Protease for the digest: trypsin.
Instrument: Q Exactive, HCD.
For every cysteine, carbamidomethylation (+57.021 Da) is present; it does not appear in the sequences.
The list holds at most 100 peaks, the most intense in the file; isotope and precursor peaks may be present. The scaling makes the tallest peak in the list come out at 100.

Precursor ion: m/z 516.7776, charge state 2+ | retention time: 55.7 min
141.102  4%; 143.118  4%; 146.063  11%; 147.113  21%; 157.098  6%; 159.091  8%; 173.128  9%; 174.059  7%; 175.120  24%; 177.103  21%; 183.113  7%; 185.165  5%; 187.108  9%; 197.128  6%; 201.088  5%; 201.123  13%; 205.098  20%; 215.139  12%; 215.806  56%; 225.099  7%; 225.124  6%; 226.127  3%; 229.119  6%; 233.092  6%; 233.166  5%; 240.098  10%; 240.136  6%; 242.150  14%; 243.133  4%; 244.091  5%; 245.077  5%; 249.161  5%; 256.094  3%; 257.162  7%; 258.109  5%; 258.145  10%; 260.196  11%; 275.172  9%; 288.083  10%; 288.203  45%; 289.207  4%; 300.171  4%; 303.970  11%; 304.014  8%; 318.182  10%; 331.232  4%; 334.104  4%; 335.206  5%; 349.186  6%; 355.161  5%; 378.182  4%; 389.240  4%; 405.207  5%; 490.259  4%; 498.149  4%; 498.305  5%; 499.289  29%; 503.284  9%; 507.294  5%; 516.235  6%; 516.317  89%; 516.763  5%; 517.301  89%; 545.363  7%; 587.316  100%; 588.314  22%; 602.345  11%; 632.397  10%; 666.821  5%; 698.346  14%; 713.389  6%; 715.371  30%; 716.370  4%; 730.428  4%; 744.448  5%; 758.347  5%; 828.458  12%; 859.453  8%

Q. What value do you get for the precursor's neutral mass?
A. It comes to 1031.541 Da, via (m/z − 1.00728) × 2.

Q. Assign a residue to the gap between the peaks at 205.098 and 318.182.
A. That is a gap of 113.084, so it matches leucine or isoleucine (L/I) (residue mass 113.084).

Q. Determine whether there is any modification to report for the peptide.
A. No.

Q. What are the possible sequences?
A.
  GFIQPSDLR 99%

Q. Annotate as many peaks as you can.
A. y1 175.120; y2 288.203; y4 490.259; y5 587.316; y6 715.371; y7 828.458; b2 205.098; b3 318.182; y6-NH3 698.346; y6-H2O(2+) 349.186; b3-H2O 300.171; a2 177.103; y2 isotope 289.207; y5 isotope 588.314; y6 isotope 716.370

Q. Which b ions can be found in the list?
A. b2 and b3.